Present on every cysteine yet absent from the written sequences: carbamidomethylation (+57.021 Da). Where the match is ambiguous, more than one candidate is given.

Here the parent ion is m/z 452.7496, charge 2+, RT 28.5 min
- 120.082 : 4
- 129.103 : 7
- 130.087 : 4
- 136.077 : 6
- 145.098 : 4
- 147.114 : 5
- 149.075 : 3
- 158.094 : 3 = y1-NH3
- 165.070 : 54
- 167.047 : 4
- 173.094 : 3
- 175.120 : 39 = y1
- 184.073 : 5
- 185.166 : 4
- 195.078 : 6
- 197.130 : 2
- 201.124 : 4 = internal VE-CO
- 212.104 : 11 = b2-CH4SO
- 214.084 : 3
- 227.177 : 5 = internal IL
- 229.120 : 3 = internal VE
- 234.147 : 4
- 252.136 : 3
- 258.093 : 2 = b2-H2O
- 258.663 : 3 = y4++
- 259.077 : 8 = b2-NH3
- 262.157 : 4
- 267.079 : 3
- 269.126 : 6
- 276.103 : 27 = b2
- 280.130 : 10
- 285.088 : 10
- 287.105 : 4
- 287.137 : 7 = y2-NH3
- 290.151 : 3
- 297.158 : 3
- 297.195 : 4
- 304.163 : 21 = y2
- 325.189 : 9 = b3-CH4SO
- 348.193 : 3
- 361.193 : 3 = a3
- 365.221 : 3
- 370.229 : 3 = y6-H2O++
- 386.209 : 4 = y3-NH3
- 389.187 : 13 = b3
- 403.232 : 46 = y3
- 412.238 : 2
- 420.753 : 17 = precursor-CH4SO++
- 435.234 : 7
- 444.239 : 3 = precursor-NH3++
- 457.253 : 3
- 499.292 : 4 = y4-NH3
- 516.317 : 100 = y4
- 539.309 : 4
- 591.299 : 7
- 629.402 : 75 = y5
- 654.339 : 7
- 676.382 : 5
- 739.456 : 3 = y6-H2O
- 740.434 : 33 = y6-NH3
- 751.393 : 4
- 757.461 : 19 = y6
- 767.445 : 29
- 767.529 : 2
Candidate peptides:
1. M[Oxidation]QILVER: 0.99
PTMs: oxidation on M1
Molecular formula: C38H69N11O12S
Calculated monoisotopic mass: 903.4848 Da
Precursor mass error: -0.2 ppm
Cleavages seen: 6 of 6
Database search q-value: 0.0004
Order not shown by the fragments: none

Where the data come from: Proteins were cut into peptides with trypsin. Peptides were fragmented with HCD and the spectra were recorded on Orbitrap Exploris 480.